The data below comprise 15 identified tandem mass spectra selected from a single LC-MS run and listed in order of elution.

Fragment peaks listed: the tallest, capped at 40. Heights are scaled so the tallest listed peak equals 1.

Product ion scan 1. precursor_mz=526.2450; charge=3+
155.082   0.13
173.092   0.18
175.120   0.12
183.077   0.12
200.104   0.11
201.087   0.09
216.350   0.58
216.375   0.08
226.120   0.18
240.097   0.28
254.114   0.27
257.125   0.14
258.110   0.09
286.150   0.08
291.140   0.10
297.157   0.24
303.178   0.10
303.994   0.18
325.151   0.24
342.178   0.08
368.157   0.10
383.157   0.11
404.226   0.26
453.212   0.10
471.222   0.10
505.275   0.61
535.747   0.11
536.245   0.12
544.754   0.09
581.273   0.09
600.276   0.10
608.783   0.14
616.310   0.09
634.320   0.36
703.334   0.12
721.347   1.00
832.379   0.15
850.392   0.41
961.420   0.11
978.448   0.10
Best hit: EAAAQQQESETTQR (confidence 0.99)
Elemental formula: C61H101N21O28; Protein match: Rhodopsin (rho, P35359); Species: Danio rerio; Order not fixed by the main ion series: E1-A2, A3-Q5
Peak labels: y6 (721.35); y4 (505.28); y7 (850.39); y5 (634.32); internal QE-H2O (240.10); b3-H2O (254.11); y3 (404.23); b4-H2O (325.15); a2 (173.09); y7-H2O (832.38); y10-H2O^2 (608.78); internal QQ (257.13); y1 (175.12); y6-H2O (703.33); b2-H2O (183.08); y8-NH3 (961.42); internal AQ (200.10); b5 (471.22); y2 (303.18); b5-H2O (453.21); y8 (978.45); y5-H2O (616.31); b6-H2O (581.27); y9-H2O^2 (544.75); b2 (201.09); internal QE (258.11); internal AAAQ (342.18); y2-NH3 (286.15)

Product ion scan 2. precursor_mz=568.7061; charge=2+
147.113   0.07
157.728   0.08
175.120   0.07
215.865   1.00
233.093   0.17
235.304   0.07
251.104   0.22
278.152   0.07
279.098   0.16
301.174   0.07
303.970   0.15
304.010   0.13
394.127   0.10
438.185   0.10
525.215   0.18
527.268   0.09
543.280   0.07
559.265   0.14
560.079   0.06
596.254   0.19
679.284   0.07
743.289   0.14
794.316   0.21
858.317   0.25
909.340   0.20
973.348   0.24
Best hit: YDDM[Oxidation]ASC[Carbamidomethyl]MK (confidence 0.99)
Elemental formula: C44H69N11O18S3; Protein match: 14-3-3 protein theta (ywhaqb, Q803M8); Species: Danio rerio; Order not fixed by the main ion series: none
Peak labels: y7 (858.32); y8 (973.35); a2 (251.10); y7-CH4SO (794.32); y5 (596.25); y4 (525.22); b2 (279.10); y6 (743.29); y3 (438.19); b3 (394.13); y2 (278.15); y1 (147.11)

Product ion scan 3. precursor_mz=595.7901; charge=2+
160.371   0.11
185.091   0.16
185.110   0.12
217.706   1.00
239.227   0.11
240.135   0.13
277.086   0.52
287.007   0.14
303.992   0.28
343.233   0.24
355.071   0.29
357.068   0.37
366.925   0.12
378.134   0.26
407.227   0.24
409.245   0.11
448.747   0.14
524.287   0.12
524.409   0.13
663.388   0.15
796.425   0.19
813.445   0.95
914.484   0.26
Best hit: M[Oxidation]ETPQSASPVK (confidence 0.90)
Elemental formula: C49H83N13O19S; Protein match: Reticulon (rtn1a, Q4G5V7); Species: Danio rerio; Order not fixed by the main ion series: M1-E2, P4-S8, P9-K11
Peak labels: y8 (813.45); b2 (277.09); b3 (378.13); y9 (914.48); y8^2 (407.23); y3 (343.23); y8-NH3 (796.43); internal SP (185.09); y9-H2O^2 (448.75)

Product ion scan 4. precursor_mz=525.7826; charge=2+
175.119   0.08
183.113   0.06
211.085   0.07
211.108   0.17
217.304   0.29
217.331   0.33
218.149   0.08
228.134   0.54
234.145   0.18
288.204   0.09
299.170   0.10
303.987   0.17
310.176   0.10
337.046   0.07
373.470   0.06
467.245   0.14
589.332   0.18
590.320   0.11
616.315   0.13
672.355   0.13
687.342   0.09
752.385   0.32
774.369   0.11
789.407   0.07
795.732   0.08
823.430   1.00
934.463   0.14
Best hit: VQAYSGNLAK (confidence 0.90)
Elemental formula: C46H75N13O15; Protein match: Leucine-rich PPR motif-containing protein, mitochondrial (lrpprc, A0A8N1TT16); Species: Danio rerio; Order not fixed by the main ion series: V1-Q2, S5-L8, A9-K10
Peak labels: y8 (823.43); b2 (228.13); y7 (752.39); y6 (589.33); b2-NH3 (211.11); y9-NH3 (934.46); y9-H2O^2 (467.25); b3 (299.17); y2 (218.15)

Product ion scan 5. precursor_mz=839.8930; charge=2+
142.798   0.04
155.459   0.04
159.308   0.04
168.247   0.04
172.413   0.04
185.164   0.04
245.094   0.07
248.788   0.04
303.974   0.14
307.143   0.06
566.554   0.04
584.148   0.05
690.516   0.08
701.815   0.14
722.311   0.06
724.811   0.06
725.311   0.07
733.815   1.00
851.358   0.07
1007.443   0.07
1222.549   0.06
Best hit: VLPM[Oxidation]NTGVEGGETAC[Carbamidomethyl]K (confidence 0.90)
Elemental formula: C68H115N19O26S2; Protein match: Ornithine aminotransferase, mitochondrial isoform X1 (oat, A0AC58GW67); Species: Danio rerio; Order not fixed by the main ion series: V1-L2, P3-M4, N5-T6, G7-V8, G10-A14, C15-K16
Peak labels: y14^2 (733.82); y14-CH4SO^2 (701.82); y10 (1007.44); y8 (851.36); y14-NH3^2 (725.31); internal PM[Oxidation] (245.09); y12 (1222.55); y14-H2O^2 (724.81); y2 (307.14); y7 (722.31); a2 (185.16)

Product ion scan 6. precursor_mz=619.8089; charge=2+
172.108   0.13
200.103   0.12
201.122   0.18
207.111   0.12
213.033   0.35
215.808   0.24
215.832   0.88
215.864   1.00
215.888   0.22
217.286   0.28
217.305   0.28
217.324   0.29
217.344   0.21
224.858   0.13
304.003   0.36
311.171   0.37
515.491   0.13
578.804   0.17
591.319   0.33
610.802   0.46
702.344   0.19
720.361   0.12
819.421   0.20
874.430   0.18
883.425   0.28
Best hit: QAGVYEPTM[Oxidation]VK (confidence 0.90)
Elemental formula: C54H87N13O18S; Protein match: T-complex protein 1 subunit alpha (tcp1, Q9W792); Species: Danio rerio; Order not fixed by the main ion series: Q1-A2, G3-V4, P7-K11
Peak labels: precursor-H2O^2 (610.80); y5 (591.32); y7 (883.43); y7-CH4SO (819.42); y6-H2O (702.34); a2 (172.11); y6 (720.36); b2 (200.10)

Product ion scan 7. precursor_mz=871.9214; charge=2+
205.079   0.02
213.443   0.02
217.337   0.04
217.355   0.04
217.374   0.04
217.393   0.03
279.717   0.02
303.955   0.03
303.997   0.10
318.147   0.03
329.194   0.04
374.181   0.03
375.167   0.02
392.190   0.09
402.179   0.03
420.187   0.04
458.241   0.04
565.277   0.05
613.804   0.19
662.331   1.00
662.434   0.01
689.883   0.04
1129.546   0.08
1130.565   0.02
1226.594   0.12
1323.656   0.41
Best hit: GFSGAPPPSATSVEEPGR (confidence 0.90)
Elemental formula: C75H115N21O27; Protein match: Solute carrier family 2, facilitated glucose transporter member 5 (slc2a3a, A0A8M2B5Y7); Species: Danio rerio; Order not fixed by the main ion series: G1-A5, P8-E14, P16-R18
Peak labels: y13^2 (662.33); y13 (1323.66); y12^2 (613.80); y12 (1226.59); a5 (392.19); y11 (1129.55); y11^2 (565.28); y3 (329.19); y4 (458.24); b5 (420.19); b5-H2O (402.18)

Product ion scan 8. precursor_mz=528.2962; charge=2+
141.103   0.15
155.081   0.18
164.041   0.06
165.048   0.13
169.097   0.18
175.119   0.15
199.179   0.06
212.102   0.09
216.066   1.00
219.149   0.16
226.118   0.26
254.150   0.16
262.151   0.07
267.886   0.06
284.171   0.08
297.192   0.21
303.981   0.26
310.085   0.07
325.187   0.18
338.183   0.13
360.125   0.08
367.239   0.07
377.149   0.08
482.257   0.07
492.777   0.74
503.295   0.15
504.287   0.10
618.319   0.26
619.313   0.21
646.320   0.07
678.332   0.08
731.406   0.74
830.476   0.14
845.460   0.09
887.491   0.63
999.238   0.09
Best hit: APGVLDQISR (confidence 0.99)
Elemental formula: C45H78N14O15; Protein match: Myelin basic protein (mbpa, I3ITP3); Species: Danio rerio; Order not fixed by the main ion series: Q7-I8
Peak labels: y6 (731.41); y9^2 (492.78); y8 (887.49); y5 (618.32); b3 (226.12); a4 (297.19); b2 (169.10); b4 (325.19); internal PG (155.08); internal PGV (254.15); y1 (175.12); y4 (503.30); a2 (141.10); y7 (830.48); y2 (262.15)

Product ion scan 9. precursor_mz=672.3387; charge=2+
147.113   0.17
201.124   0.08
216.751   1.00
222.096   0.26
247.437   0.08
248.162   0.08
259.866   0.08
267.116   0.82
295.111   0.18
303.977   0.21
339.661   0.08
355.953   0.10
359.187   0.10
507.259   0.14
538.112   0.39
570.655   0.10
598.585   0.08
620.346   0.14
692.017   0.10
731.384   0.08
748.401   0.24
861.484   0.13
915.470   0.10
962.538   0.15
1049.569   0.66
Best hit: MYSTLQLMQTK (confidence 0.99)
Elemental formula: C58H98N14O18S2; Protein match: Cyclic nucleotide-gated channel subunit alpha 1a (cnga1a, B8JHY6); Species: Danio rerio; Order not fixed by the main ion series: M1-Y2, M8-Q9
Peak labels: a2 (267.12); y9 (1049.57); y6 (748.40); b2 (295.11); y1 (147.11); y8 (962.54); y4 (507.26); y5 (620.35); y7 (861.48); y3-NH3 (359.19); y2 (248.16); y6-NH3 (731.38)

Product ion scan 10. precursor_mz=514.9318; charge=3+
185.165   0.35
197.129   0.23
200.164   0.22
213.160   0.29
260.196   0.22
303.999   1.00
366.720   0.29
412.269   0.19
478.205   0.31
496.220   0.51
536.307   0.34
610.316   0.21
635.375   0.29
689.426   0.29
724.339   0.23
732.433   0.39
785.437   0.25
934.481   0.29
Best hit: HGAETIDSPVFELK (confidence 0.99)
Elemental formula: C69H107N17O23; Protein match: Histidine--tRNA ligase (hars, E9QI36); Species: Danio rerio; Order not fixed by the main ion series: H1-T5, F11-E12, L13-K14
Peak labels: b5 (496.22); y6 (732.43); y4 (536.31); b5-H2O (478.21); y5 (635.38); y6^2 (366.72); y8 (934.48); b7 (724.34); internal PV (197.13); y2 (260.20)

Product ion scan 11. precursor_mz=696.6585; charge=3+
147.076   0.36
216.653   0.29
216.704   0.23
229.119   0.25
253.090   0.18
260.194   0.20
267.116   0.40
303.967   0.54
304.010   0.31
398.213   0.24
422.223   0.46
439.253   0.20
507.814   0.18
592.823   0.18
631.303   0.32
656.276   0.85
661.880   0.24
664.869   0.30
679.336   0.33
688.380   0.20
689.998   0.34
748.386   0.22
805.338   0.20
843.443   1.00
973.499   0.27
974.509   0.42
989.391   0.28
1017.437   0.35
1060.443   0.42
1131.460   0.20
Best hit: VETMHDFEAANPDELELK (confidence 0.90)
Elemental formula: C90H138N22O33S; Protein match: Amphiphysin isoform X1 (amph, A0A8M3AXC2); Species: Danio rerio; Order not fixed by the main ion series: V1-E2, T3-E8, P12-E16, L17-K18
Peak labels: y7 (843.44); y7^2 (422.22); b9 (1060.44); y12-H2O^2 (679.34); b8 (989.39); b2 (229.12); y2 (260.19); b10 (1131.46)

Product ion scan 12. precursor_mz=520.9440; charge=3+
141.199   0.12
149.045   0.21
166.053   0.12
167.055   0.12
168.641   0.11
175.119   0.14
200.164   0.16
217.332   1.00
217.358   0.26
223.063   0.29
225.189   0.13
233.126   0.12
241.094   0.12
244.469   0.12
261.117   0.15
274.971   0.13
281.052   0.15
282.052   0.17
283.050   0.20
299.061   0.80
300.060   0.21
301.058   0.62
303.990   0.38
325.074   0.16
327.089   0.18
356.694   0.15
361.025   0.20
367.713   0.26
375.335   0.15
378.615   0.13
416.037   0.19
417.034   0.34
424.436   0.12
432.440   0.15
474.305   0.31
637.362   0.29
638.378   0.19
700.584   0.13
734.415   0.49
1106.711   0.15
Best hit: VEHNFLSPYVSIR (confidence 0.90)
Elemental formula: C72H109N19O20; Protein match: Transferrin receptor protein 1 (tfr1b, A0AB32TIL0); Species: Danio rerio; Order not fixed by the main ion series: V1-S7, V10-I12
Peak labels: y6 (734.42); y4 (474.31); y5 (637.36); y6^2 (367.71); y1 (175.12)

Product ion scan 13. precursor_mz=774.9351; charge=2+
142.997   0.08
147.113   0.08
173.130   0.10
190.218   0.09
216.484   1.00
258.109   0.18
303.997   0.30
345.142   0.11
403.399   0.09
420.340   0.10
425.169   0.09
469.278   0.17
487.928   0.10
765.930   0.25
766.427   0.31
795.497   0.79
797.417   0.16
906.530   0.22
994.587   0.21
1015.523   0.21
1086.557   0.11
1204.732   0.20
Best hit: QESPLAQPPLLEVK (confidence 0.90)
Elemental formula: C70H117N17O22; Protein match: Microtubule-associated protein (map4l, E7FBI2); Species: Danio rerio; Order not fixed by the main ion series: Q1-E2, P4-L5, A6-Q7, P8-V13
Peak labels: y7 (795.50); precursor-NH3^2 (766.43); precursor-H2O^2 (765.93); y8-NH3 (906.53); y9 (994.59); y11 (1204.73); b2 (258.11); b3 (345.14); b4-NH3 (425.17); y1 (147.11)

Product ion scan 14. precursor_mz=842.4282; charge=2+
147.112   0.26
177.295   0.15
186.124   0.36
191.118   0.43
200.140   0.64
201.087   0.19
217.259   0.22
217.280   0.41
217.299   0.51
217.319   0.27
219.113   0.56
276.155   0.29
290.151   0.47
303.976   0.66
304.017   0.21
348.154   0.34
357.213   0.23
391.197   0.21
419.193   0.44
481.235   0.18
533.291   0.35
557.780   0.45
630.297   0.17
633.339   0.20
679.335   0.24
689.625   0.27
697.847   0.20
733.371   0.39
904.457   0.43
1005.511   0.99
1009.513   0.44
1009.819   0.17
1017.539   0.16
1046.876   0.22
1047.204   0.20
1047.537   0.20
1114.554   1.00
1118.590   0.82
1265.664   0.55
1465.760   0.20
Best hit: AFAEFLTEEIKEEK (confidence 0.99)
Elemental formula: C77H118N16O26; Protein match: Complement component 1 Q subcomponent-binding protein, mitochondrial (c1qbp, F1R3F7); Species: Danio rerio; Order not fixed by the main ion series: A1-F2, E8-I10, K11-E12
Peak labels: y8 (1005.51); y9 (1118.59); b2 (219.11); y10 (1265.66); b3 (290.15); b4 (419.19); a2 (191.12); y7 (904.46); y12^2 (733.37); y4 (533.29); internal FAE (348.15); y2 (276.16); y1 (147.11); b6 (679.34); a4 (391.20); y10^2 (633.34); y11^2 (697.85); y12 (1465.76); internal AE (201.09)

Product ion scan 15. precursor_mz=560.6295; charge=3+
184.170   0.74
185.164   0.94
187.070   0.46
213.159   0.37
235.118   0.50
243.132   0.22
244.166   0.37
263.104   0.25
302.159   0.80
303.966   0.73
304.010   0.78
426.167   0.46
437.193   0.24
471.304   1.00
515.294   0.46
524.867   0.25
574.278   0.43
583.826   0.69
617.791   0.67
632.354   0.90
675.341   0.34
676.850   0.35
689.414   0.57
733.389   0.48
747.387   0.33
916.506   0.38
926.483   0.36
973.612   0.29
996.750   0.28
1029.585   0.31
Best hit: ADVMPHLYWHGLLK (confidence 0.90)
Elemental formula: C80H118N20O18S; Protein match: Sulfide:quinone oxidoreductase, mitochondrial (sqor, F1QYT2); Species: Danio rerio; Order not fixed by the main ion series: A1-D2, V3-M4, Y8-K14
Peak labels: y10^2 (632.35); y9^2 (583.83); y8^2 (515.29); b2 (187.07); y7 (916.51); y8 (1029.59)

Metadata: The sample was taken from Danio rerio. Sample conditions: material: photoreceptor outer segments (retina); genotype: bbs1 knockout; time: adult, 5 months; extract: sucrose gradient enriched outer segments. Digestion was done with trypsin. Fragmentation by HCD; spectra measured on Q Exactive HF.